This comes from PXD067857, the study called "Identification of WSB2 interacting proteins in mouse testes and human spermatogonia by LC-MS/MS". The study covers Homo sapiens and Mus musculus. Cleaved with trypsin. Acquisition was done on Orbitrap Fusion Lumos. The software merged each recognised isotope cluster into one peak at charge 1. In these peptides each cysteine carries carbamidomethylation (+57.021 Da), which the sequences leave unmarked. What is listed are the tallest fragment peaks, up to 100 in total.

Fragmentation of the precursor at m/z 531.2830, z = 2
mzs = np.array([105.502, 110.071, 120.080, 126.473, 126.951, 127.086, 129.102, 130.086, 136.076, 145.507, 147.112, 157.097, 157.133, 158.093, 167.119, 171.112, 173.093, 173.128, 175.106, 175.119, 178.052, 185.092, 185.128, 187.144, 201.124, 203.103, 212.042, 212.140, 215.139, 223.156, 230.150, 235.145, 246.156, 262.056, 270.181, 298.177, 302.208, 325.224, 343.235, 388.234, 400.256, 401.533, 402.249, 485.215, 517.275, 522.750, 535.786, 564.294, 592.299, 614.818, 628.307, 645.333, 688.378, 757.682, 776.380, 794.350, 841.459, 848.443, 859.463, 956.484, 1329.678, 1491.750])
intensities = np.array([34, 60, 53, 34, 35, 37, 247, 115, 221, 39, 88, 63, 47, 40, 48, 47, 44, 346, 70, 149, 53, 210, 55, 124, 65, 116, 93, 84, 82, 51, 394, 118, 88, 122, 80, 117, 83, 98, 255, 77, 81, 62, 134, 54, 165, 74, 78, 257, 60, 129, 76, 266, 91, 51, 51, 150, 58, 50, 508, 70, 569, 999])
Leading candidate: TTLTQDINR
ID confidence: high, 99%
Next best: -
Modified residues: none | Elemental formula: C43H76N14O17 | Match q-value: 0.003 | Protein match: Unconventional myosin-IXa (Myo9a, Q8C170) | Protein positions: 1462-1470 | Organism: Mus musculus
Peak labels:
859.463,y7
645.333,y5
185.092,b2-H2O
517.275,y4
175.119,y1
402.249,y3
298.177,b3-H2O
203.103,b2
628.307,y5-NH3
175.106,a2
841.459,y7-H2O
158.093,y1-NH3